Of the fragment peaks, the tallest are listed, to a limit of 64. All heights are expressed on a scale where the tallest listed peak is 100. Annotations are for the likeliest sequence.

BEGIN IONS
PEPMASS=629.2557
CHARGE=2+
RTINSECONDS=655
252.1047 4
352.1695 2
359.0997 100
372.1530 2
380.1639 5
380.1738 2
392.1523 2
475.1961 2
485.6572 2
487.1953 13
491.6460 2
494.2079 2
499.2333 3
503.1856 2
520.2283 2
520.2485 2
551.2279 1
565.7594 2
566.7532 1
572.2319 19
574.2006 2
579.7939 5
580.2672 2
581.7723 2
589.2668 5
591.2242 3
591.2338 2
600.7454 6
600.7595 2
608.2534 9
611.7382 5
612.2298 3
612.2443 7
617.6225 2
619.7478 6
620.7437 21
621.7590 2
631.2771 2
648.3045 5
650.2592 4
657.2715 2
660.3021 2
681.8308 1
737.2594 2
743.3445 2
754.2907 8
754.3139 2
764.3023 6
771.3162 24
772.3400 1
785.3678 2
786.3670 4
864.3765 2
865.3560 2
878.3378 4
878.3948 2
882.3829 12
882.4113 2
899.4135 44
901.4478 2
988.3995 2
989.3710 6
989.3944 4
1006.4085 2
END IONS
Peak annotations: b3 (252.1047), a4 (352.1695), y2 (359.0997), b4 (380.1639), y3 (487.1953), b5 (494.2079), int(NNYK) (520.2485), y8++ (572.2319), p-H3PO4++ (580.2672), b6-NH3 (591.2242), y9++ (600.7454), b6 (608.2534), p-NH3++ (620.7437), y4 (650.2592), b7-NH3 (754.2907), y5 (764.3023), b7 (771.3162), y6 (878.3378), b8-NH3 (882.3829), b8 (899.4135), y7-NH3 (989.3710), y7 (1006.4085)
Proposed peptides:
1. GGHQNNYKPY[+79.9663] | 0.99
Modified residues: phosphorylation on Y10
Calculated monoisotopic mass: 1256.4976 Da
Precursor error: -0.6 ppm
Explained intensity: 74%
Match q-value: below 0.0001
Species: Homo sapiens
Observed mass: 1256.497 Da
Order not fixed by the main ion series: P9-Y10

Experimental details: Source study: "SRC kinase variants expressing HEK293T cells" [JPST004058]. Biological source: Homo sapiens. Recorded for this sample: strain: HEK293T; material: cell lysate; extract: TiO2 phosphopeptide enrichment. Enzyme: trypsin.